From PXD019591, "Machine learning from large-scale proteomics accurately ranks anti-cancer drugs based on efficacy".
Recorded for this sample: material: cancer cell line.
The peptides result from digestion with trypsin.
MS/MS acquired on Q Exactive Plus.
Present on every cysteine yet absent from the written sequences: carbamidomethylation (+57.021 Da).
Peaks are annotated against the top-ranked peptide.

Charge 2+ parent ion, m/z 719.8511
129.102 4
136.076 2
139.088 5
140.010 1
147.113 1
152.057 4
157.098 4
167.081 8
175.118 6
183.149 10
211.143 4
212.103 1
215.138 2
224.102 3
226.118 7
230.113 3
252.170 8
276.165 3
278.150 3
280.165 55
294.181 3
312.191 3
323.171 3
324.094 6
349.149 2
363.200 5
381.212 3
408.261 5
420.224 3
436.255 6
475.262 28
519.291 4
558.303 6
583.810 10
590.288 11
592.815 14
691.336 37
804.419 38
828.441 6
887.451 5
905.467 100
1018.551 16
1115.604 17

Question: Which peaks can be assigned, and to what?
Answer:
y1 +R	175.12
y2 +T	276.17
y4 +AQ	475.26
y5 +D	590.29
y6 +T	691.34
y7 +L	804.42
y8 +T	905.47
y9 +L	1018.55
y10 +P	1115.60
y10^2	558.30
b2 +VG	157.10
b3 +S(+79.97)	324.09
y8-H2O	887.45
y11-H3PO4^2	592.82
b2-H2O	139.09
b3-H3PO4	226.12
b4-H3PO4	323.17
b5-H3PO4	436.26
a2	129.10
int. PL-CO	183.15
int. PL	211.14
int. QT-H2O	212.10
int. LT	215.14
int. QT	230.11
int. PLT-H2O	294.18
int. PLT	312.19

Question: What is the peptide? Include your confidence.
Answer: VGS(+79.97)PLTLTDAQTR
Confidence: high

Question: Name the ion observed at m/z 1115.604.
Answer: The ion y10 gives the peak at m/z 1115.604; it corresponds to the last 10 residues (PLTLTDAQTR), charge 1+.

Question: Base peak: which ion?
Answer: m/z 905.467 is identified as y8, representing the last 8 residues (TLTDAQTR), charge 1+.